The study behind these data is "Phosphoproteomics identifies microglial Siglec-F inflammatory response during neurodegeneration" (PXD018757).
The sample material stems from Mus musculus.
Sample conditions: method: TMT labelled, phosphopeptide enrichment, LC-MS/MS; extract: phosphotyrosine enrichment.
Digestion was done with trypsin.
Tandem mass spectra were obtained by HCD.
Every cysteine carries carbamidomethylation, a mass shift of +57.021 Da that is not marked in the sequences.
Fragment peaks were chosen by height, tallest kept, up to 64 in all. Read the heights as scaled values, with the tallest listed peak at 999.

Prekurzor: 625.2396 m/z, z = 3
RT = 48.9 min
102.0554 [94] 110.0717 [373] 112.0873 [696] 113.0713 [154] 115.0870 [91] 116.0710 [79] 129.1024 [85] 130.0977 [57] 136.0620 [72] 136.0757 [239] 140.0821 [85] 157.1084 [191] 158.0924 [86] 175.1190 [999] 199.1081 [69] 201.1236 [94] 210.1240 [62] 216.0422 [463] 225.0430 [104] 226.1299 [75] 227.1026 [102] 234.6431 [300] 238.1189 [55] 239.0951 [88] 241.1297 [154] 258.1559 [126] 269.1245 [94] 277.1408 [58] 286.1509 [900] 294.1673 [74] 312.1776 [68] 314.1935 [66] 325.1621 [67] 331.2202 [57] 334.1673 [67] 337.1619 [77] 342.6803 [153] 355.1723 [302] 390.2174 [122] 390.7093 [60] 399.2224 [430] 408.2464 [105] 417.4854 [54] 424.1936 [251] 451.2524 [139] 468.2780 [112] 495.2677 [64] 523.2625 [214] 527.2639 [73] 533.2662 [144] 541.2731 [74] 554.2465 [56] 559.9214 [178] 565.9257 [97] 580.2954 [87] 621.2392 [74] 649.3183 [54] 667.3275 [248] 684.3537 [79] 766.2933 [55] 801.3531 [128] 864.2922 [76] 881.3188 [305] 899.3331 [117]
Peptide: RES(+79.97)S(+79.97)VY(+79.97)DISEHRR
How sure: 95%
PTMs: phosphorylation on S3, phosphorylation on S4 and phosphorylation on Y6
Elemental formula: C67H111N24O33P3
Calculated mass: 1872.6958 Da
Mass error: +0.6 ppm
Explained intensity: 66%
Protein: Glutamate receptor ionotropic, NMDA 2B (Grin2b, Q01097)
Position in protein: 927-939
Protein's organism: Mus musculus
Neutral mass: 1872.697 Da
Residues the ladder does not order: R1-E2, S3-D7, S9-E10
Fragment assignments:
immonium E	102.06
immonium H	110.07
immonium R-NH3	112.09
immonium Y	136.08
y1-H2O	157.11
y1-NH3	158.09
y1	175.12
internal IS	201.12
immonium Y(ph)	216.04
y3-NH3^2+	226.13
y3^2+	234.64
a2	258.16
b2-NH3	269.12
b2	286.15
internal HR	294.17
y2-NH3	314.19
y2	331.22
y5-NH3^2+	334.17
y5^2+	342.68
b3-H3PO4	355.17
y6-H2O^2+	390.22
y6-NH3^2+	390.71
y6^2+	399.22
y3-NH3	451.25
y3	468.28
y4-NH3	580.30
b5-H3PO4	621.24
y5-NH3	667.33
y5	684.35